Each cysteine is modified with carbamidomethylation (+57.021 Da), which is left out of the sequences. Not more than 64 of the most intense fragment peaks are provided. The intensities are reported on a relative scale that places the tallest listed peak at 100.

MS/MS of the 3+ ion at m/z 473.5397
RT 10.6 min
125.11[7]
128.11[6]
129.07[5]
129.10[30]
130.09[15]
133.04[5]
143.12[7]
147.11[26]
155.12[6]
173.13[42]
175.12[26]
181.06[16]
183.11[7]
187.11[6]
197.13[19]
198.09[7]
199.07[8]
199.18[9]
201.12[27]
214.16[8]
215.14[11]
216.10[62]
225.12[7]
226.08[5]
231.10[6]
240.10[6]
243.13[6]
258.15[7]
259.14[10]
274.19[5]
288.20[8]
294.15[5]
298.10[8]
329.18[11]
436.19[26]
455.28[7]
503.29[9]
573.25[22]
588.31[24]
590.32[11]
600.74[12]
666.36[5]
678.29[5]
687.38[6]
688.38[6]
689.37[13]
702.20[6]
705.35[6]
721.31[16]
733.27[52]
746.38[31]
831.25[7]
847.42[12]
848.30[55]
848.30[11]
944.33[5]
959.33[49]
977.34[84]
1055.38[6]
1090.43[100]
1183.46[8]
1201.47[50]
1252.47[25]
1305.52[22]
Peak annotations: 147.11 [y1 +K], 436.19 [y3 +CE], 573.25 [y4 +H], 733.27 [y5 +C], 848.30 [y6 +N(deam)], 977.34 [y7 +E], 1090.43 [y8 +L], 1305.52 [y10 +SQ], 201.12 [b2 +LS], 329.18 [b3 +Q], 129.10 [y1-H2O], 130.09 [y1-NH3], 258.15 [y2-H2O], 959.33 [y7-H2O], 1201.47 [y9-NH3], 600.74 [y9-H2O^2], 183.11 [b2-H2O], 173.13 [a2], 198.09 [internal-SQ-H2O], 215.14 [internal-LE-CO], 216.10 [internal-SQ], 225.12 [internal-LE-H2O], 243.13 [internal-LE], 298.10 [internal-CH], 133.04 [imm. C(cam)]
Proposed sequence: LSQLEN(deam)CHCEK
Estimated probability: 0.99
Elemental formula: C56H91N17O22S2
Error: +0.5 ppm
Intensity explained: 62%
Bonds covered: 9 of 10
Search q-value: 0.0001
From protein: Protein kinase C-binding protein NELL1 (NELL1, Q92832)
Residues: 261-271
Measured neutral mass: 1417.597 Da
Order not fixed by the main ion series: C9-E10

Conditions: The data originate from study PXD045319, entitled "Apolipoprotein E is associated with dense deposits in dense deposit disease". Species of origin: Homo sapiens. The proteins had been digested by trypsin.